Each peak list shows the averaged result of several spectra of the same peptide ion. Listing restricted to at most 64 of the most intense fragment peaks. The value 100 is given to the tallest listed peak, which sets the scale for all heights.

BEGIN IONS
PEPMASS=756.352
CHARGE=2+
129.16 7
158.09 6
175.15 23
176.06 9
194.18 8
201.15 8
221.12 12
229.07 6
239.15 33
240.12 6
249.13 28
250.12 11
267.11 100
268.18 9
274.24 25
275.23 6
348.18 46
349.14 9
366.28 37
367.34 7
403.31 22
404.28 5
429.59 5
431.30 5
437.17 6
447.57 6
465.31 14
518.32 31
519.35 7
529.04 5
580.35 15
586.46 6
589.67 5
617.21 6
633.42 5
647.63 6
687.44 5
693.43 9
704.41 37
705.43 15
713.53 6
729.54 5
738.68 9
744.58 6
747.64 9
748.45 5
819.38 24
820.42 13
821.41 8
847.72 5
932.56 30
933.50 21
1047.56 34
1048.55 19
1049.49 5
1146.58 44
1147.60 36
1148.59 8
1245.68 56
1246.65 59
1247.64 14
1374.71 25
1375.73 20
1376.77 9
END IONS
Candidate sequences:
1. HEVVDIDADDEVR (confidence 99%)
Modifications: none
Chemical formula: C62H98N18O26
Calculated monoisotopic mass: 1510.6900 Da
Cleavages seen: 12 of 12
Order not fixed by the main ion series: none
What each peak is: 175.15 y1 | 274.24 y2 | 403.31 y3 | 518.32 y4 | 633.42 y5 | 704.41 y6 | 819.38 y7 | 932.56 y8 | 1047.56 y9 | 1146.58 y10 | 1245.68 y11 | 1374.71 y12 | 267.11 b2 | 366.28 b3 | 465.31 b4 | 580.35 b5 | 693.43 b6 | 158.09 y1-NH3 | 687.44 y6-NH3 | 249.13 b2-H2O | 348.18 b3-H2O | 239.15 a2 | 437.17 a4 | 747.64 parent-H2O^2+ | 367.34 b3 M+1 | 404.28 y3 M+1 | 519.35 y4 M+1 | 705.43 y6 M+1 | 820.42 y7 M+1 | 933.50 y8 M+1 | 1048.55 y9 M+1 | 1147.60 y10 M+1 | 1375.73 y12 M+1

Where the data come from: The biological material was derived from Zea mays. Fragmented using HCD. Low-resolution MS/MS; allow 0.5 m/z on fragment masses.